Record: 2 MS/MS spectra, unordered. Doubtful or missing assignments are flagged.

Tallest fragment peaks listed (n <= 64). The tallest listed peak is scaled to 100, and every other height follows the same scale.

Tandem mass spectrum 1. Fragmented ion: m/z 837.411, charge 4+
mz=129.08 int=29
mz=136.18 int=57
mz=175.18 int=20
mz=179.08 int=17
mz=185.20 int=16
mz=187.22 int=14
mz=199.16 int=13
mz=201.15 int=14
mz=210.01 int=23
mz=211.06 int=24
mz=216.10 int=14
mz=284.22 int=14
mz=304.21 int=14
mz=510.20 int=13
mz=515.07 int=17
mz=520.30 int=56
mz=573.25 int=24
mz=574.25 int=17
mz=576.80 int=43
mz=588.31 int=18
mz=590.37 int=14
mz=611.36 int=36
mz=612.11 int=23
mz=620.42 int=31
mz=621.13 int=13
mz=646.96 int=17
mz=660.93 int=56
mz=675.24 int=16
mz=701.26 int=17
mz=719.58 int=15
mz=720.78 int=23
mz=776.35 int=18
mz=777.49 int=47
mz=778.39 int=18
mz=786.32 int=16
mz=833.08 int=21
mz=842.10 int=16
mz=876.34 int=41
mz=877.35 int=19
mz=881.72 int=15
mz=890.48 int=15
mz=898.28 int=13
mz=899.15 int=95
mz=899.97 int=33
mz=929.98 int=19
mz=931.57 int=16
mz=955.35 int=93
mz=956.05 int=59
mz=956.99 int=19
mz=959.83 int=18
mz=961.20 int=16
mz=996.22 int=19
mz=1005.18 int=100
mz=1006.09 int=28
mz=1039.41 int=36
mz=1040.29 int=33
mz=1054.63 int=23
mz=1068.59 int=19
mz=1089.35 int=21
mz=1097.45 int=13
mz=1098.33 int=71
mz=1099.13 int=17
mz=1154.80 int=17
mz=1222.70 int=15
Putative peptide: RM[+15.9949]PC[+57.0215]AEDYLSVVLNQ[+0.9840]LC[+57.0215]VLHEKTPVSDR [80%]; RM[+15.9949]PC[+57.0215]AEDYLSVVLN[+0.9840]QLC[+57.0215]VLHEKTPVSDR [15%]
Localization is not certain.
Peak assignments, assuming the first:
| m/z | ion |
|---|---|
| 129.08 | a1 |
| 136.18 | immonium Y |
| 175.18 | y1 |
| 201.15 | b3++ |
| 304.21 | b2 |
| 520.30 | b8++ |
| 573.25 | y5 |
| 576.80 | b9++ |
| 620.42 | b10++ |
| 719.58 | b12++ |
| 777.49 | y13++ |
| 842.10 | y14++ |
| 876.34 | b7 |
| 877.35 | b7 isotope |
| 899.15 | y15++ |
| 931.57 | y8 |
| 955.35 | y16++ |
| 996.22 | y17-H2O++ |
| 1005.18 | y17++ |
| 1039.41 | b8 |
| 1054.63 | y18++ |
| 1068.59 | y9 |
| 1098.33 | y19++ |
| 1154.80 | y20++ |

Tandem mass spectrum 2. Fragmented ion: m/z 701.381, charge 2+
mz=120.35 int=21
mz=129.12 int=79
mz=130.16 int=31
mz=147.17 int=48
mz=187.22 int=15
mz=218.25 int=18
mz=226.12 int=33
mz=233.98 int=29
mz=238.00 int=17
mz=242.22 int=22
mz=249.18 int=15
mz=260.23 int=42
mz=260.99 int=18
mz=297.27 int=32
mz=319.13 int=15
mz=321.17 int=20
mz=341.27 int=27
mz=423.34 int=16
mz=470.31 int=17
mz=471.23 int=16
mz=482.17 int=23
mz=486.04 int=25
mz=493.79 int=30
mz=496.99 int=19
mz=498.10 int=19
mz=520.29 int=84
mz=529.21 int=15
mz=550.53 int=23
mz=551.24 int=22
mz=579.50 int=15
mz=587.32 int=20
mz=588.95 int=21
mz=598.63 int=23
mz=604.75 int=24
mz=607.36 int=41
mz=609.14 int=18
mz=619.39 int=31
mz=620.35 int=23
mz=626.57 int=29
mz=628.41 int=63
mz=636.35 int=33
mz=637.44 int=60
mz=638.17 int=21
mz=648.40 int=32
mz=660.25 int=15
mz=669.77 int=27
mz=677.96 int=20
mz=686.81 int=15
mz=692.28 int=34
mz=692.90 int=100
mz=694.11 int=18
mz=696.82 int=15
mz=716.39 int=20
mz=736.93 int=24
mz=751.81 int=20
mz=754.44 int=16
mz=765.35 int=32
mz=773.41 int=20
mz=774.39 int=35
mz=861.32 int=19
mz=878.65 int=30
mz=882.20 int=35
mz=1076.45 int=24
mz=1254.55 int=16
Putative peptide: KPDQ[+0.9840]HFKPYLK [98%]
Peak assignments:
| m/z | ion |
|---|---|
| 129.12 | y1-H2O |
| 147.17 | y1 |
| 226.12 | b2 |
| 242.22 | y2-H2O |
| 260.23 | y2 |
| 341.27 | b3 |
| 423.34 | y3 |
| 470.31 | b4 |
| 520.29 | y4 |
| 588.95 | y9++ |
| 607.36 | b5 |
| 628.41 | b10++ or y10-H2O++ |
| 637.44 | y10++ |
| 648.40 | y5 |
| 692.28 | parent-H2O++ |
| 754.44 | b6 |

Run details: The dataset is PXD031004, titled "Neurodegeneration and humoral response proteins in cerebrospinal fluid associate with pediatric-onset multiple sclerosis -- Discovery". Sample source (organism): Homo sapiens. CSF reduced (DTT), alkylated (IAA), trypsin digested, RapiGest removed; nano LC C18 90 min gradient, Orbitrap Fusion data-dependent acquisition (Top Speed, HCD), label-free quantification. Proteolysis was carried out with trypsin. MS instrument: Orbitrap Fusion. Fragment m/z values are accurate only to about 0.5.